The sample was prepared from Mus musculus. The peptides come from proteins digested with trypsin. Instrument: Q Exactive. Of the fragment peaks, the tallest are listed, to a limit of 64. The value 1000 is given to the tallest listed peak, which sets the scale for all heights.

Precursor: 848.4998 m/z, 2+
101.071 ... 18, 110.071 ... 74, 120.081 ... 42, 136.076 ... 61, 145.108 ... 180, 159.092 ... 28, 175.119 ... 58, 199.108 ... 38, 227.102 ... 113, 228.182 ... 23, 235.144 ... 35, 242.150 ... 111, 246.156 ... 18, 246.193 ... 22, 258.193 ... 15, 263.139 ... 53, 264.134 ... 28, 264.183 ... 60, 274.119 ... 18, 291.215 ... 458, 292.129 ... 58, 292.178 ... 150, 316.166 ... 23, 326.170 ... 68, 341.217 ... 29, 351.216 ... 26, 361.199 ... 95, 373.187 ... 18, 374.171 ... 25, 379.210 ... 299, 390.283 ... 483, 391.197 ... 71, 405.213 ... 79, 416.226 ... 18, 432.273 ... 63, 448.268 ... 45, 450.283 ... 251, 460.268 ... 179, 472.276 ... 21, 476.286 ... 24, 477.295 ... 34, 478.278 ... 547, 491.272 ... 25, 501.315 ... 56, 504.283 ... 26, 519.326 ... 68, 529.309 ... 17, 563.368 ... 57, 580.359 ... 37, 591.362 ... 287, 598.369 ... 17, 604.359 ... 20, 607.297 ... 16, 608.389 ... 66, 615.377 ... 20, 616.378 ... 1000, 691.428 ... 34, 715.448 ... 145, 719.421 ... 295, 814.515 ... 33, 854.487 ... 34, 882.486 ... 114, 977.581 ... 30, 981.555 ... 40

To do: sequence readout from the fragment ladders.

The uncharged mass of the precursor at m/z 848.4998 (2+) is 1694.985 Da.

y series, C-terminal end first, starting from the mass of water plus a proton (19.018):
y1 291.215: +272.197 = K(+144.10)
y2 390.283: +99.068 = V
y3 519.326: +129.043 = E
y4 616.378: +97.052 = P
y5 715.448: +99.070 = V
y6 814.515: +99.067 = V
y7 977.581: +163.066 = Y
The whole peptide (MH+) lies 718.41 above the last y ion, matching unidentified residues

b ions in order from the N-terminus, measured from a proton (1.007):
b1 292.178: +291.171 = F with the terminal +144.10
b2 379.210: +87.032 = S
b3 478.278: +99.068 = V
b4 591.362: +113.084 = L/I
b5 719.421: +128.059 = Q
b6 882.486: +163.065 = Y
b7 981.555: +99.069 = V

Result: [iTRAQ4plex]-FSVLQYVVPEVK[iTRAQ4plex], 1694.985 Da (calculated). Telling L from I takes more than these masses.

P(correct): 99%
Peak identities:
101.071  imm. Q
120.081  imm. F
136.076  imm. Y
145.108  tag ion
199.108  internal PE-CO
227.102  internal PE
235.144  internal YV-CO
242.150  internal LQ
263.139  internal YV
264.134  internal QY-CO
264.183  a1
291.215  y1
292.129  internal QY
292.178  b1
326.170  internal VPE
341.217  internal VLQ
351.216  a2
361.199  b2-H2O
379.210  b2
390.283  y2
391.197  internal QYV
405.213  internal LQY
450.283  a3
460.268  b3-H2O
478.278  b3
501.315  y3-H2O
504.283  internal VLQY
519.326  y3
563.368  a4
591.362  b4
598.369  y4-H2O
616.378  y4
691.428  a5
715.448  y5
719.421  b5
814.515  y6
854.487  a6
882.486  b6
977.581  y7
981.555  b7